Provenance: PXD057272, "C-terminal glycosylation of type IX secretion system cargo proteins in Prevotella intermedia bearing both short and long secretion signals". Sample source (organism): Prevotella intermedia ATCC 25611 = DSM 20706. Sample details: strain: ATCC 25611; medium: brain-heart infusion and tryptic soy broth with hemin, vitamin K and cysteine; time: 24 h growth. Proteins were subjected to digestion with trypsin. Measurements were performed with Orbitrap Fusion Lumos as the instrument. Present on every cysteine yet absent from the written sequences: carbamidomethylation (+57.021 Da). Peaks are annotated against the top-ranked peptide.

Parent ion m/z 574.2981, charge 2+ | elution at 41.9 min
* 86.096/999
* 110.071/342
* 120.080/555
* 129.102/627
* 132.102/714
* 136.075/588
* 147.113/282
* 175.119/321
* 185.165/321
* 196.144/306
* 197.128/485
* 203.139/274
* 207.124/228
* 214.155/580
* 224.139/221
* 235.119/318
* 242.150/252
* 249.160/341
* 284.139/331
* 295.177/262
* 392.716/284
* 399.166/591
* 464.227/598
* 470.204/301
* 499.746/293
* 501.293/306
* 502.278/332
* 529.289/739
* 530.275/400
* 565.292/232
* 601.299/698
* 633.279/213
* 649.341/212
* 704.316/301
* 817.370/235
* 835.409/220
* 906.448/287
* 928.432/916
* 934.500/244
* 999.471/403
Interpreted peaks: imm(L/I) = 86.096, imm(H) = 110.071, y1 = 132.102, y2 = 203.139, PH-CO internal = 207.124, a2 = 214.155, b2-H2O = 224.139, PH internal = 235.119, b2 = 242.150, PW internal = 284.139, b3-H2O = 295.177, PWD internal = 399.166, b8-H2O++ = 464.227, PWDA internal = 470.204, b9-H2O++ = 499.746, b5-H2O = 529.289, b5-NH3 = 530.275, precursor-H2O++ = 565.292, y5 = 601.299, PHPWD internal = 633.279, PHPWDA internal = 704.316, y7 = 835.409, y8 = 906.448, b8-NH3 = 928.432, b9-NH3 = 999.471
Potential peptides: {"QLAPHPWDAL": 0.99}
Modifications: none | Elemental formula: C54H78N14O14 | Mass error: -0.5 ppm | Bonds covered: 5 of 9 | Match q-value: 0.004 | Observed mass: 1146.582 Da